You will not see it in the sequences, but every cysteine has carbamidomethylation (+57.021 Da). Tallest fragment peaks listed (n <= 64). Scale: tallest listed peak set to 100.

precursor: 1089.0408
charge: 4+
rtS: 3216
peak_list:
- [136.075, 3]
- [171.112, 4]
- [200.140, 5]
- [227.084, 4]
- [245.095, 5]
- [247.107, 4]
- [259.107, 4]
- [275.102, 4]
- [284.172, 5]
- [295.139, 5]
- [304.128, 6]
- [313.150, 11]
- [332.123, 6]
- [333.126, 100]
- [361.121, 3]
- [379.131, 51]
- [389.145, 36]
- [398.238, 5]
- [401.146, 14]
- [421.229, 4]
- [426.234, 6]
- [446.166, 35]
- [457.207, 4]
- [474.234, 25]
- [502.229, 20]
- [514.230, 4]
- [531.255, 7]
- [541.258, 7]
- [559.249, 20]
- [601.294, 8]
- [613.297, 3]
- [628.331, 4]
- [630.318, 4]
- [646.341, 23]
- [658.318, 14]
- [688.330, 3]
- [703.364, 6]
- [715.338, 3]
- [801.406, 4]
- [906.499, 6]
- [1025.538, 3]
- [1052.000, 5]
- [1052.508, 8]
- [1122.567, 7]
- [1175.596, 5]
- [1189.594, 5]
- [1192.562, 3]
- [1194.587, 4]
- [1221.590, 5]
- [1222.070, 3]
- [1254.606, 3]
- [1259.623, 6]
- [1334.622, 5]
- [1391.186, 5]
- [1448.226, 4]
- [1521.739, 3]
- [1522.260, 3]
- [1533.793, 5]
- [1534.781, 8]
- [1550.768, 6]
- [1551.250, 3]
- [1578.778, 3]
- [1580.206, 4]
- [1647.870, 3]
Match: QYNIVGLHTNIDFLLN[Deamidated]LSGHPEFEAGNVHTDFIPQHHK
Match probability: 25%
Not ruled out: QYNIVGLHTN[Deamidated]IDFLLNLSGHPEFEAGNVHTDFIPQHHK (10%); Q[Deamidated]YNIVGLHTNIDFLLNLSGHPEFEAGNVHTDFIPQHHK (5%); QYNIVGLHTNIDFLLNLSGHPEFEAGN[Deamidated]VHTDFIPQHHK (5%); none of these (55%)
Peak assignments, assuming the first: 136.075 [immonium Y], 275.102 [b2-NH3], 284.172 [y2], 389.145 [b3-NH3], 421.229 [y3], 502.229 [b4-NH3], 601.294 [b5-NH3], 630.318 [y10(2+)], 646.341 [y5], 658.318 [b6-NH3], 906.499 [y7], 1052.000 [y18(2+)], 1052.508 [y18(2+) M+1], 1122.567 [y9], 1192.562 [y21(2+)], 1259.623 [y10], 1550.768 [y27(2+)]

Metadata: The sample was prepared from Homo sapiens. The sample: strain: Flp-In 293 T-REx; material: cells; genotype: BirA*-GR3KR SUMOylation-deficient glucocorticoid receptor (K277,293,703R), tetracycline-inducible; treatment: vehicle (ethanol); time: 6 h; extract: Strep-Tactin biotin pull-down. Proteins were cut into peptides with trypsin. These are HCD spectra acquired on LTQ Orbitrap Elite.